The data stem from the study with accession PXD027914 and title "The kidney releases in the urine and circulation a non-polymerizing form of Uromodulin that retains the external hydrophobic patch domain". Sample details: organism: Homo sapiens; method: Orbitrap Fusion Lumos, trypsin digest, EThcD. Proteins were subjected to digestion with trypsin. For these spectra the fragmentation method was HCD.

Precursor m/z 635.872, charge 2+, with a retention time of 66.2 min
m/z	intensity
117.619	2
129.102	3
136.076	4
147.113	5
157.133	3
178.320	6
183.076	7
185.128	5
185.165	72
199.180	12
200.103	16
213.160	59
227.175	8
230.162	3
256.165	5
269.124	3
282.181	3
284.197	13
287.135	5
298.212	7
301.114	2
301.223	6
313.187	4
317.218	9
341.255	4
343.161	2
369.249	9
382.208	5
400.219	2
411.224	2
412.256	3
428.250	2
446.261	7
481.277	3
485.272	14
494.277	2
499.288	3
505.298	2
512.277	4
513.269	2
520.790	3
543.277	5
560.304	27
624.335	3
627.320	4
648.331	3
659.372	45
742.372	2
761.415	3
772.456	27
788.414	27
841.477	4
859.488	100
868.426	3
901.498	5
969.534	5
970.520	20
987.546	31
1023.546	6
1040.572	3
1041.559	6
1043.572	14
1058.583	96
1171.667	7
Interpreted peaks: 859.488 y8 | 1058.583 y10 | 185.165 a2 | 213.160 b2 | 659.372 y6 | 987.546 y9 | 560.304 y5 | 772.456 y7 | 970.520 y9-NH3 | 200.103 int(AQ) | 485.272 y9-H2O^2+ | 284.197 b3 | 317.218 y3 | 1171.667 y11 | 446.261 y4 | 1041.559 y10-NH3 | 969.534 y9-H2O | 287.135 int(AQS) | 543.277 y5-NH3 | 185.128 int(LA) | 147.113 y1 | 313.187 int(LAQ) | 841.477 y8-H2O | 269.124 int(AQS-H2O) | 129.102 y1-H2O | 481.277 b5-H2O | 1040.572 y10-H2O | 520.790 y10-H2O^2+ | 499.288 b5 | 157.133 int(LA-CO) | 412.256 b4 | 301.114 int(NEG) | 494.277 y9^2+ | 343.161 int(VNE) | 428.250 y4-H2O | 400.219 int(LAQS)
Top hit: VLAQSIVNEGLK [high]
Elemental formula: C56H99N15O18
Bonds covered: 10 of 11
Observed mass: 1269.729 Da
Cleavage: one end was not made by the enzyme
Residues whose order the peaks leave open: G10-L11